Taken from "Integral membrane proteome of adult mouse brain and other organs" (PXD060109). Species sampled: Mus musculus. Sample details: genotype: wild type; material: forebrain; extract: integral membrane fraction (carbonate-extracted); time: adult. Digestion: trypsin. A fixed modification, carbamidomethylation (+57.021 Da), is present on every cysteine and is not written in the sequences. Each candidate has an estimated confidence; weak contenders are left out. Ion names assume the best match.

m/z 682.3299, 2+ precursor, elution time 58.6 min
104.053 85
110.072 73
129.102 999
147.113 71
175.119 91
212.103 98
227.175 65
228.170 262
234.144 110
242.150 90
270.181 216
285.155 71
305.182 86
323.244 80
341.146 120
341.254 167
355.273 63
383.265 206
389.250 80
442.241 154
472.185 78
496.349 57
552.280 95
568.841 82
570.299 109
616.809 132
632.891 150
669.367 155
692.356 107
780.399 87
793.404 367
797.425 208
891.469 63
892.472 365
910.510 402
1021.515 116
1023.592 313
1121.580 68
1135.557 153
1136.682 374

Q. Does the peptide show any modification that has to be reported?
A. No.

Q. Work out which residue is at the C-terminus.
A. Arginine, i.e. R.

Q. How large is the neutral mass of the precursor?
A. A neutral mass of 1362.645 Da follows from (m/z − 1.00728) × 2.

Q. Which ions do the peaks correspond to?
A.
y1	175.119
y3	389.250
y6	692.356
y7	793.404
y8	892.472
y9	1021.515
y10	1135.557
y11++	616.809
b4	472.185
PNE internal	341.146
imm(M)	104.053

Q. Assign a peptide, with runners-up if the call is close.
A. MPNEVTSTDTIR - 0.99

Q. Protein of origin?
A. Sickle tail protein (Skt, A2AQ25), residues 200 to 211; the same sequence is also encoded elsewhere (other genes: 1).

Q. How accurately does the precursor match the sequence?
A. The calculated value is m/z 682.3297, and the resulting error is +0.2 ppm.